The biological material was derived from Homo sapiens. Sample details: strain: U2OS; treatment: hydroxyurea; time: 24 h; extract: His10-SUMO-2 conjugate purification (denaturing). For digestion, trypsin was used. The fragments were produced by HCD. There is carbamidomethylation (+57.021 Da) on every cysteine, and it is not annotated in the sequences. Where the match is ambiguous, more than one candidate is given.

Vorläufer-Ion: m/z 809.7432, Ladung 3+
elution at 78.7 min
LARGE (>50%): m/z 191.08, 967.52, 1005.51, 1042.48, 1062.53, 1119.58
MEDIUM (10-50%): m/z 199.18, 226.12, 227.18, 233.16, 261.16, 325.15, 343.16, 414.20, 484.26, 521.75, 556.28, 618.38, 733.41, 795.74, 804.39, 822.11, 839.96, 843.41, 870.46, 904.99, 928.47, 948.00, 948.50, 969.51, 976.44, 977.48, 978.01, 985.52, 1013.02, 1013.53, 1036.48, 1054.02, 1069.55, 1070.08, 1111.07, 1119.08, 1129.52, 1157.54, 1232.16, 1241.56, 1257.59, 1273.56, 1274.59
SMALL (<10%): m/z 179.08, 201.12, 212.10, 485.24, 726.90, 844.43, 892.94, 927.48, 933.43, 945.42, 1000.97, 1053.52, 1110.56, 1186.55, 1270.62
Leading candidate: [Carbamyl]-FLNDSEQVARAWPHDTIGSLK (0.99)
Molecular formula: C107H163N31O34; Precursor mass error: +4.1 ppm; Bond coverage: 10 of 20; From protein: Transmembrane and ubiquitin-like domain-containing protein 1 (TMUB1, Q9BVT8); Neutral mass: 2426.208 Da; Stretches of unproven order: S5-E6, Q7-V8, A9-W12, T16-K21
Peak assignments: 1062.53: y19++; 967.52: y9+; 1119.58: y20++ iso1; 191.08: b1+; 1005.51: y18++; 948.50: y17++ iso1; 948.00: y17++; 976.44: b8+; 618.38: y6+; 1119.08: y20++; 1054.02: y19-NH3++; 343.16: internal-LND; 733.41: y7+; 484.26: y9++; 839.96: y15++; 870.46: y8+; 1111.07: y20-NH3++ iso1; 1257.59: b11-NH3+; 1053.52: y19-H2O++; 1186.55: b10-NH3+; 1110.56: y20-NH3++